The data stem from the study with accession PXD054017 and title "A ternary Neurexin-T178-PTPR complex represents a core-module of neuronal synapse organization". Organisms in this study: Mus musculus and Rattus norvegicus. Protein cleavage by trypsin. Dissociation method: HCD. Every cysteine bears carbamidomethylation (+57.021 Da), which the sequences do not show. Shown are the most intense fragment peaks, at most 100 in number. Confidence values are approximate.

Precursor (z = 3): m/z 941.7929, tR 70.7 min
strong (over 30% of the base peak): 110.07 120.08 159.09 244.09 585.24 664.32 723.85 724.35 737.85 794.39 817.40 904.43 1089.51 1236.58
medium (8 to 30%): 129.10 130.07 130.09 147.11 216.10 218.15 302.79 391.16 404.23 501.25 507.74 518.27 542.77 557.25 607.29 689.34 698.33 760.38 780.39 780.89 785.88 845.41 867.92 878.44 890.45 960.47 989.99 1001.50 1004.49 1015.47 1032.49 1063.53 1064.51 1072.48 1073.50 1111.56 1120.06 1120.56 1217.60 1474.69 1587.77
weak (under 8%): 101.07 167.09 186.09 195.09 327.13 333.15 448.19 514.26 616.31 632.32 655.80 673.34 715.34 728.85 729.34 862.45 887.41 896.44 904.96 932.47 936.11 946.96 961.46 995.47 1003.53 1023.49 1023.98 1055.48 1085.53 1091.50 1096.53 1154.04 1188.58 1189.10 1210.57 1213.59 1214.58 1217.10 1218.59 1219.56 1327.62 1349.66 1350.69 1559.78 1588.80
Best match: (fo)-SGAFGHLFRPDNFIFGQSGAGNNWAK (likely, 80%)
Fragment ions: 737.85 (b13 2+); 664.32 (b12 2+); 904.43 (y9); 120.08 (Imm-F); 1089.51 (y11); 244.09 (b3); 585.24 (b6); 794.39 (b14 2+); 1236.58 (y12); 817.40 (y8); 110.07 (Imm-H); 159.09 (Imm-W); 698.33 (b7); 689.34 (y6); 607.29 (b11 2+); 218.15 (y2); 404.23 (y3); 129.10 (y1-H2O); 216.10 (a3); 557.25 (a6); 1001.50 (b9); 147.11 (y1); 1120.56 (y20 2+ M+1); 1217.60 (y22 2+ M+1); 867.92 (b15 2+); 1063.53 (y19 2+); 1015.47 (y10-NH3); 391.16 (b4); 845.41 (b8); 760.38 (y7); 960.47 (b17 2+); 518.27 (y4); 1120.06 (y20 2+); 1032.49 (y10); 501.25 (b9 2+); 1474.69 (b13); 1072.48 (y11-NH3); 1587.77 (b14); 130.09 (y1-NH3); 785.88 (b14-NH3 2+); 507.74 (y10-H2O 2+); 989.99 (y18 2+); 1111.56 (y20-NH3 2+); 1218.59 (y12-H2O); 1327.62 (b12); 1213.59 (b11); 1219.56 (y12-NH3); 195.09 (GH internal); 1210.57 (b23 2+); 729.34 (b13-NH3 2+); 728.85 (b13-H2O 2+); 896.44 (b16 2+); 936.11 (parent-NH3 3+); 1023.49 (b19-H2O 2+); 887.41 (y9-NH3); 1188.58 (y21 2+); 995.47 (b18-NH3 2+); 1559.78 (a14); 1217.10 (y22 2+); 167.09 (GH-CO internal); 1096.53 (b21 2+); 632.32 (y5); 448.19 (b5); 327.13 (PDN internal); 1023.98 (b19-NH3 2+); 186.09 (GQ internal); 333.15 (FGQ internal); 101.07 (Imm-Q); 1349.66 (y13); 655.80 (b12-NH3 2+)